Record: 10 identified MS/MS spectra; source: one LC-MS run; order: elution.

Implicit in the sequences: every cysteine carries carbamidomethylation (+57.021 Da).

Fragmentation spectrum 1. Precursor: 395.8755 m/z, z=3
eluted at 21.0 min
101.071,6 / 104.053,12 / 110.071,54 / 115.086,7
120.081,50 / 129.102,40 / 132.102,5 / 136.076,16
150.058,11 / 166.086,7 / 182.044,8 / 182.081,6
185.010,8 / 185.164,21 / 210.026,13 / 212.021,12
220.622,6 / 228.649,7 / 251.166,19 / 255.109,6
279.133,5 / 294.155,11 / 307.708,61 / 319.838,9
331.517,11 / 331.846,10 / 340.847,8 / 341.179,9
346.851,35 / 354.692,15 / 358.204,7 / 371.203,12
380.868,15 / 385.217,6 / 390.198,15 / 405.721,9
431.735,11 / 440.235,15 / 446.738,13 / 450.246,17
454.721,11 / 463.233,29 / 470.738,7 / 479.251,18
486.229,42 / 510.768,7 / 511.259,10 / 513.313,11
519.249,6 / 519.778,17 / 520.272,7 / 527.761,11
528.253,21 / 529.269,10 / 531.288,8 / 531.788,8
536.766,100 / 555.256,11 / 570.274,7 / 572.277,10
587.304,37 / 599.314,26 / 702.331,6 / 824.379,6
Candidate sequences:
#1 LDRVDHRQF - 99%
Precursor mass error: -0.3 ppm
Bonds covered: 8 of 8
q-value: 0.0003
Annotation:
- y1, 166.086
- y3, 450.246
- y4, 587.304
- y4²⁺, 294.155
- y5, 702.331
- y7²⁺, 479.251
- y7³⁺, 319.838
- y8²⁺, 536.766
- b3, 385.217
- b5, 599.314
- b7²⁺, 446.738
- b8²⁺, 510.768
- y4-NH3, 570.274
- y7-NH3²⁺, 470.738
- y8-H2O²⁺, 527.761
- y8-NH3²⁺, 528.253
- parent-NH3³⁺, 390.198
- internal DRV, 371.203
- internal DRVD, 486.229
- immonium Q, 101.071
- immonium H, 110.071
- immonium F, 120.081

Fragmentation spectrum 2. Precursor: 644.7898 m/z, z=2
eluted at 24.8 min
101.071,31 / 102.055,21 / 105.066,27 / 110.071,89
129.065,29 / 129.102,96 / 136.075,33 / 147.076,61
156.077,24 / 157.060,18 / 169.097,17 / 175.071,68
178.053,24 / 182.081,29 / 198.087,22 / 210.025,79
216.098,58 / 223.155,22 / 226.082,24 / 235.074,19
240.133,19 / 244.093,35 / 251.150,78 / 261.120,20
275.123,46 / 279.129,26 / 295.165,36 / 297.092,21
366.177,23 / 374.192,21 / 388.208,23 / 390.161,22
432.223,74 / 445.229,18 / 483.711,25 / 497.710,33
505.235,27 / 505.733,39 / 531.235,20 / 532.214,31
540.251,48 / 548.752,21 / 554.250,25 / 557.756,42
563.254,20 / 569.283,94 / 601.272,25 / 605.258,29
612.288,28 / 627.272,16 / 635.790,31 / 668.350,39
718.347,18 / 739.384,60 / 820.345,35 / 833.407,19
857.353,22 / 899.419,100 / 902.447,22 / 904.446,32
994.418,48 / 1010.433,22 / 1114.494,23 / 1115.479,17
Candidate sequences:
#1 SSSQCAVHHLY - 99%
Precursor mass error: -1.2 ppm
Bonds covered: 9 of 10
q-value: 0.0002
Annotation:
- y1, 182.081
- y2, 295.165
- y3, 432.223
- y4, 569.283
- y5, 668.350
- y6, 739.384
- y7, 899.419
- y9, 1114.494
- y9²⁺, 557.756
- y10²⁺, 601.272
- b2, 175.071
- b4, 390.161
- b8, 857.353
- b9, 994.418
- b9²⁺, 497.710
- b10²⁺, 554.250
- y8-NH3²⁺, 505.733
- y9-H2O²⁺, 548.752
- b2-H2O, 157.060
- b3-H2O, 244.093
- a2, 147.076
- parent-H2O²⁺, 635.790
- internal SQ-H2O, 198.087
- internal SQ, 216.098
- internal HL-CO, 223.155
- internal HL, 251.150
- internal HH, 275.123
- internal VHH, 374.192
- internal HHL, 388.208
- internal AVHH, 445.229
- immonium Q, 101.071
- immonium H, 110.071
- immonium Y, 136.075

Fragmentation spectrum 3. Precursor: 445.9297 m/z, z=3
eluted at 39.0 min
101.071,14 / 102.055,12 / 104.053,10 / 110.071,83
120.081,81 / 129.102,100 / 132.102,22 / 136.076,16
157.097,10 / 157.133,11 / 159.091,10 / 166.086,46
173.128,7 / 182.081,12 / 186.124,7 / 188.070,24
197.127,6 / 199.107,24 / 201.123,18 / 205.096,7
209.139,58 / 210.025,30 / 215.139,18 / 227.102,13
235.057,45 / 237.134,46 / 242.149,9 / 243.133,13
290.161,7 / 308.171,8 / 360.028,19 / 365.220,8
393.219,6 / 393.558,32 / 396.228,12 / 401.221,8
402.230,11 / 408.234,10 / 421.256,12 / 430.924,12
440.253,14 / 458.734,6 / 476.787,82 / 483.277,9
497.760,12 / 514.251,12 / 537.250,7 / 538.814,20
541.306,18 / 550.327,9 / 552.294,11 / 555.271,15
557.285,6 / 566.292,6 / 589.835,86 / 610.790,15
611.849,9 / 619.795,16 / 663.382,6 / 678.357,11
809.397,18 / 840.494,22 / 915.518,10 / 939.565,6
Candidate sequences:
#1 HVAILEREKQL - 99%
Precursor mass error: +0.2 ppm
Bonds covered: 6 of 10
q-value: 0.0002
Annotation:
- y1, 132.102
- y7, 915.518
- y9²⁺, 550.327
- b2, 237.134
- b3, 308.171
- b4, 421.256
- b6, 663.382
- b9²⁺, 538.814
- y2-H2O, 242.149
- y2-NH3, 243.133
- b3-H2O, 290.161
- a2, 209.139
- parent-NH3³⁺, 440.253
- immonium Q, 101.071
- immonium E, 102.055
- immonium H, 110.071

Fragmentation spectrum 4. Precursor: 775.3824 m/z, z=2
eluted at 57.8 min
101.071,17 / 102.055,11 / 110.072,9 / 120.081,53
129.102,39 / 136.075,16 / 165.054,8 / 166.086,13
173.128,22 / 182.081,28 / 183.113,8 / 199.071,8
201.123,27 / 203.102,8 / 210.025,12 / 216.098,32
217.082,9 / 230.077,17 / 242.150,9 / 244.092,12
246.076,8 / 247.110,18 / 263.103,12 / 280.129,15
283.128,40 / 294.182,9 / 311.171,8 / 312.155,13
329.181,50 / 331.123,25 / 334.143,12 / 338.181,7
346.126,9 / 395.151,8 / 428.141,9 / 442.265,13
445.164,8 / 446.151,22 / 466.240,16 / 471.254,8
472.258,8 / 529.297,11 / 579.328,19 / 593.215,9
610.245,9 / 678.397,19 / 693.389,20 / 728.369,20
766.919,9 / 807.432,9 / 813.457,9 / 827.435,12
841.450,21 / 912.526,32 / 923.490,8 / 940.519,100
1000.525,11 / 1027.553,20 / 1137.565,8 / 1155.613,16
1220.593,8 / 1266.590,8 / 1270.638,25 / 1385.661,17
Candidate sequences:
#1 LSENQRLVSQDNF - 99%
Precursor mass error: -1.9 ppm
Bonds covered: 9 of 12
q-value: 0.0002
Annotation:
- y1, 166.086
- y2, 280.129
- y3, 395.151
- y5, 610.245
- y10, 1220.593
- b2, 201.123
- b6, 728.369
- b7, 841.450
- b8, 940.519
- b9, 1027.553
- b10, 1155.613
- b11, 1270.638
- y2-NH3, 263.103
- y5-NH3, 593.215
- b2-H2O, 183.113
- b3-H2O, 312.155
- b8-NH3, 923.490
- a2, 173.128
- a7, 813.457
- a8, 912.526
- internal SEN, 331.123
- internal SQDN, 445.164
- immonium Q, 101.071
- immonium E, 102.055
- immonium F, 120.081
Further peaks fit a co-eluting peptide: SIHQLVENTDETY (2+), giving y1 182.081, y2 283.128, b3 338.181, b4 466.240, b5 579.328, b6 678.397, b7 807.432, b11 1266.590

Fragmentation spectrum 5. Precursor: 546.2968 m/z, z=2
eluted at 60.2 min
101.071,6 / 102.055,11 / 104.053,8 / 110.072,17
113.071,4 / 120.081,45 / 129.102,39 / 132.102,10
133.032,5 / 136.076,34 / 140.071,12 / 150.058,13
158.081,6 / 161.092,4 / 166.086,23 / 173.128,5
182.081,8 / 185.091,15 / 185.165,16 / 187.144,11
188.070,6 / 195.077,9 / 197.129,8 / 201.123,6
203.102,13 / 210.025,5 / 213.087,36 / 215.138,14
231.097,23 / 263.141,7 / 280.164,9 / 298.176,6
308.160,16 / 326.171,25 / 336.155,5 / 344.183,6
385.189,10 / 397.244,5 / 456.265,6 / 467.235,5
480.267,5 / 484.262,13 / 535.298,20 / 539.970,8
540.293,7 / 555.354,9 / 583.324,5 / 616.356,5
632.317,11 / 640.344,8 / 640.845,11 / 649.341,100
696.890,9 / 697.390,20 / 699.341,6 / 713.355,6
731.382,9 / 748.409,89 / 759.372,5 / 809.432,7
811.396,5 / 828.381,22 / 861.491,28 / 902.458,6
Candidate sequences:
#1 ETIVNNRVF - 99%
Precursor mass error: +1.8 ppm
Bonds covered: 5 of 8
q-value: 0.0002
Annotation:
- y1, 166.086
- y4, 535.298
- y5, 649.341
- y6, 748.409
- y7, 861.491
- b2, 231.097
- b3, 344.183
- y5-NH3, 632.317
- y6-NH3, 731.382
- b2-H2O, 213.087
- b3-H2O, 326.171
- b7-H2O, 809.432
- a1, 102.055
- a2, 203.102
- internal TI-CO, 187.144
- internal TI-H2O, 197.129
- internal TI, 215.138
- internal VNNR, 484.262
- immonium F, 120.081

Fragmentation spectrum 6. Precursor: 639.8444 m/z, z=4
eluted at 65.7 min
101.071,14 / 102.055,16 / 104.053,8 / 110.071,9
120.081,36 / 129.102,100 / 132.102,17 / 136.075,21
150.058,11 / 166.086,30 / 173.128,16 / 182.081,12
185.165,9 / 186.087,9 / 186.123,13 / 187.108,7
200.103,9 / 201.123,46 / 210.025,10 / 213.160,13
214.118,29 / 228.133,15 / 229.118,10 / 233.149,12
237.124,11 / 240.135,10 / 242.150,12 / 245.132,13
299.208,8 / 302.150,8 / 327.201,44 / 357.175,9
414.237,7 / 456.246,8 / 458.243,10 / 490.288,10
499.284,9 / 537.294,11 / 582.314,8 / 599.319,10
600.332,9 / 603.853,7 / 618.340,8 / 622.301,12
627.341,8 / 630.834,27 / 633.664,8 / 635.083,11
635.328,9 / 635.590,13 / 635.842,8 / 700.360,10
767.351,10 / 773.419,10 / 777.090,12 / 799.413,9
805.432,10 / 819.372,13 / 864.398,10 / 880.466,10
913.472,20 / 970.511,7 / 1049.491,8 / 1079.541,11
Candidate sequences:
#1 DIKIAKGGADRQQLDSELQKETL - 90%
Precursor mass error: -2.7 ppm
Bonds covered: 8 of 22
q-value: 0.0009
Annotation:
- y1, 132.102
- y2, 233.149
- y4, 490.288
- y5, 618.340
- b2, 229.118
- b12²⁺, 627.341
- b15²⁺, 805.432
- b15³⁺, 537.294
- b17²⁺, 913.472
- y5-H2O, 600.332
- a2, 201.123
- parent-NH3⁴⁺, 635.590
- immonium Q, 101.071
- immonium E, 102.055
- parent-NH3⁴⁺ M+1, 635.842

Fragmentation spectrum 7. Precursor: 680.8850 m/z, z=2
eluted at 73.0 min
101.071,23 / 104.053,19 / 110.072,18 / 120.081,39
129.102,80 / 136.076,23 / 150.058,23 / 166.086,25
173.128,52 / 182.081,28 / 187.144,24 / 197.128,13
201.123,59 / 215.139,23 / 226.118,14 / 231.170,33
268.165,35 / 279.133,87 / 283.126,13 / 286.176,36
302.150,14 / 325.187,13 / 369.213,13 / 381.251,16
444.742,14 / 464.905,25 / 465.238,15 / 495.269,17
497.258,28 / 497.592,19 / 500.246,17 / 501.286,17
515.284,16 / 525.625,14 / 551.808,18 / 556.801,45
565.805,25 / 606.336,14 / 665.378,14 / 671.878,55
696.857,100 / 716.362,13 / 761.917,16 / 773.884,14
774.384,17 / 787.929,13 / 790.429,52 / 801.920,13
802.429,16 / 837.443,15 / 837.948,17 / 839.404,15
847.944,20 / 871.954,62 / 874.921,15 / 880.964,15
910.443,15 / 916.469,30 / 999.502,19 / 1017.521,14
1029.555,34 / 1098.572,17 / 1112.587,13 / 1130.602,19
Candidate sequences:
#1 KAASKDDSIITVL - 90%
Precursor mass error: -4.0 ppm
Bonds covered: 4 of 12
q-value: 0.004
Annotation:
- y2, 231.170
- b7, 716.362
- b9, 916.469
- b10, 1029.555
- b10²⁺, 515.284
- b11, 1130.602
- b11²⁺, 565.805
- b11-H2O, 1112.587
- b11-H2O²⁺, 556.801
- b12-H2O²⁺, 606.336
- parent-H2O²⁺, 671.878

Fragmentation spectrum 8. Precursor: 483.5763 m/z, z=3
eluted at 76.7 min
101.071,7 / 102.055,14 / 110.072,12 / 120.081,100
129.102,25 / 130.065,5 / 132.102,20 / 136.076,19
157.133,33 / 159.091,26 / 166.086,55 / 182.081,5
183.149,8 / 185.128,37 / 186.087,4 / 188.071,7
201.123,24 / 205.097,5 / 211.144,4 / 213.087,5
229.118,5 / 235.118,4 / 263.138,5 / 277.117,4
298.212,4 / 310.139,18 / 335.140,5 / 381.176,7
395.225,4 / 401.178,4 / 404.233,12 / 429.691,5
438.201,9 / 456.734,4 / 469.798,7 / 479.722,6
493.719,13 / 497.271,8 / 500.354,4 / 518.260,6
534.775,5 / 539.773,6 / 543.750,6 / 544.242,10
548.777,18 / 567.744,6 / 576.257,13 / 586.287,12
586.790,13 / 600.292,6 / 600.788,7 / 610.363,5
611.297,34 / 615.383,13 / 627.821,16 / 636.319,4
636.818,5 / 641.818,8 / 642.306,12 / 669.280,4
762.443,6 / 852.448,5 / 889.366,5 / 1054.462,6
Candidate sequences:
#1 ALLPPDAEGPHGQF - 90%
Precursor mass error: -1.7 ppm
Bonds covered: 5 of 13
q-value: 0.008
Annotation:
- y1, 166.086
- y6, 642.306
- y10, 1054.462
- y11²⁺, 576.257
- b2, 185.128
- b3, 298.212
- y2-NH3, 277.117
- y11-NH3²⁺, 567.744
- a2, 157.133
- internal PPD, 310.139
- internal PPDA, 381.176
- immonium Q, 101.071
- immonium E, 102.055
- immonium H, 110.072
- immonium F, 120.081

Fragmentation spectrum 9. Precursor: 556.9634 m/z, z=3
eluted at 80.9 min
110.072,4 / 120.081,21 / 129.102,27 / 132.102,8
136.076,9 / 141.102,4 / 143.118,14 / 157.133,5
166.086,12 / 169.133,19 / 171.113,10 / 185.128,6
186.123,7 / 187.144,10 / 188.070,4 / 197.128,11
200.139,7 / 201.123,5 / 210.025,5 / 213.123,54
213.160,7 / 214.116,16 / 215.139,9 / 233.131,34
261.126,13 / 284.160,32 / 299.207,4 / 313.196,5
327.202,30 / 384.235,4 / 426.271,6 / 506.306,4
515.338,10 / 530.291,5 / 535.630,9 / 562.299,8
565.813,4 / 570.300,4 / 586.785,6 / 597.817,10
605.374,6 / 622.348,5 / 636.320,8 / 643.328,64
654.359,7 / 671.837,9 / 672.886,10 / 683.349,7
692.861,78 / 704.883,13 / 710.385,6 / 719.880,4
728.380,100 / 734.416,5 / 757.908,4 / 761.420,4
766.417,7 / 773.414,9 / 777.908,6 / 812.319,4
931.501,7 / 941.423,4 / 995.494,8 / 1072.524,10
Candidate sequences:
#1 M[Oxidation]LTLAKNM[Oxidation]EVRAIF - 99%
Precursor mass error: -3.3 ppm
Bonds covered: 10 of 13
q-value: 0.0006
Annotation:
- y1, 166.086
- y4, 506.306
- y5, 605.374
- y6, 734.416
- y8, 995.494
- y9²⁺, 562.299
- y10²⁺, 597.817
- y11²⁺, 654.359
- y12²⁺, 704.883
- y13²⁺, 761.420
- b2, 261.126
- y8-CH4SO, 931.501
- y12-CH4SO²⁺, 672.886
- b2-CH4SO, 197.128
- a2, 233.131
- parent-CH4SO³⁺, 535.630
- immonium F, 120.081

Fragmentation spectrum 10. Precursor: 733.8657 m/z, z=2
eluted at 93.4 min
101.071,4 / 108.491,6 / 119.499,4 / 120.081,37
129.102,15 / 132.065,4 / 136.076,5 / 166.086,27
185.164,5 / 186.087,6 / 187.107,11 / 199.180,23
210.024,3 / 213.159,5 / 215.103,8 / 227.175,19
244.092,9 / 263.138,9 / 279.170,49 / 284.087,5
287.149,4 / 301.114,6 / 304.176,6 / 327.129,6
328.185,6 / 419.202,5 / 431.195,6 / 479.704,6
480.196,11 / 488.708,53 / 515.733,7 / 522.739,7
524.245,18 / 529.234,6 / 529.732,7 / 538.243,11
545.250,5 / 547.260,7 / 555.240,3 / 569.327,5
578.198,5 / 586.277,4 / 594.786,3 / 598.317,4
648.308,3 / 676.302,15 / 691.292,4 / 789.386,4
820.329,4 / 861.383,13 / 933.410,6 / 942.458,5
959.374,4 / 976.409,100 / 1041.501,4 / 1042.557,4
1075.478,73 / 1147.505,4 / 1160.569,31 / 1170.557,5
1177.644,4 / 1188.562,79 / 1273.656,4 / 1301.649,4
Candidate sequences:
#1 FRDQEGQDVLLF - 99%
Precursor mass error: -2.2 ppm
Bonds covered: 9 of 11
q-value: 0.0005
Annotation:
- y1, 166.086
- y2, 279.170
- b2, 304.176
- b3, 419.202
- b4, 547.260
- b5, 676.302
- b7, 861.383
- b7²⁺, 431.195
- b8, 976.409
- b8²⁺, 488.708
- b9, 1075.478
- b9²⁺, 538.243
- b10, 1188.562
- b10²⁺, 594.786
- b11, 1301.649
- b2-NH3, 287.149
- b8-NH3, 959.374
- b8-H2O²⁺, 479.704
- b8-NH3²⁺, 480.196
- b9-H2O²⁺, 529.234
- b9-NH3²⁺, 529.732
- b10-H2O, 1170.557
- a5, 648.308
- a10, 1160.569
- a11, 1273.656
- internal VL-CO, 185.164
- internal GQ, 186.087
- internal DV-CO, 187.107
- internal LL-CO, 199.180
- internal VL, 213.159
- internal DV, 215.103
- internal LL, 227.175
- internal DQ, 244.092
- internal GQD, 301.114
- internal DVL, 328.185
- immonium Q, 101.071
- immonium F, 120.081
Further peaks fit a co-eluting peptide: EKSGLTPNDIDVIELHDCF (3+), giving y4 578.198, y6 820.329, y7 933.410, y9 1147.505

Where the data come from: Source species: Homo sapiens. Sample conditions: material: prefrontal cortex, sarkosyl-insoluble filament extract; clinical group: FTLD-TDP type C; extract: sarkosyl-insoluble, chymotrypsin digest; fraction: 2. The digestion used chymotrypsin. Fragmentation by HCD; spectra measured on Q Exactive Plus.